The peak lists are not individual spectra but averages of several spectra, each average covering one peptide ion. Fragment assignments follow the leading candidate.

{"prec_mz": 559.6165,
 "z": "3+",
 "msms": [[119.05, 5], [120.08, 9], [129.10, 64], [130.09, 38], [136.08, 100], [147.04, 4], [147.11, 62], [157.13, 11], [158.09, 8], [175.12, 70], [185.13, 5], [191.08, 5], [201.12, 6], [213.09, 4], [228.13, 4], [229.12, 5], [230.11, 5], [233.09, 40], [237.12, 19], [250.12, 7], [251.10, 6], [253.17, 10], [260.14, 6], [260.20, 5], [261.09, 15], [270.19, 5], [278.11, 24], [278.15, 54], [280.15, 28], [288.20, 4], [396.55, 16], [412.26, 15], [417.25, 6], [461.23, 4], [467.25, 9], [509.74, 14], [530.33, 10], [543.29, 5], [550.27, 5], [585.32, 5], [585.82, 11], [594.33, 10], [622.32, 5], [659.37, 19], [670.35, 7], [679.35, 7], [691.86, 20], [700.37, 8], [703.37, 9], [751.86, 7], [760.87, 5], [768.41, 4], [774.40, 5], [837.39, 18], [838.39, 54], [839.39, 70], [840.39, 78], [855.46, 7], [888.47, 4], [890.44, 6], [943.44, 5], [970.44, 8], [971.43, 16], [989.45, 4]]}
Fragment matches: imm(Y) = 136.08 | y1 = 175.12 | b2 = 278.11 | y11-NH3²⁺ = 691.86 | y5 = 659.37 | b2-NH3 = 261.09 | b8²⁺ = 509.74 | y9-NH3²⁺ = 585.82 | y4 = 530.33 | y9²⁺ = 594.33 | y11³⁺ = 467.25 | y1-NH3 = 158.09 | y11²⁺ = 700.37 | a2 = 250.12 | b12²⁺ = 751.86 | y3 = 417.25 | y6 = 774.40 | y9-H2O²⁺ = 585.32
Candidate: YNPDTRRDELLER
P(correct): 99%
PTMs: none; Chemical formula: C70H113N23O25; Intensity explained: 31%; Bond coverage: 7 of 12; From protein: Nicotinate-nucleotide pyrophosphorylase [carboxylating] (nadC, P30011); Stretches of unproven order: Y1-N2, P3-D4, T5-R7, L11-E12

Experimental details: The sample was sourced from Escherichia coli. Precursor fragmentation: HCD.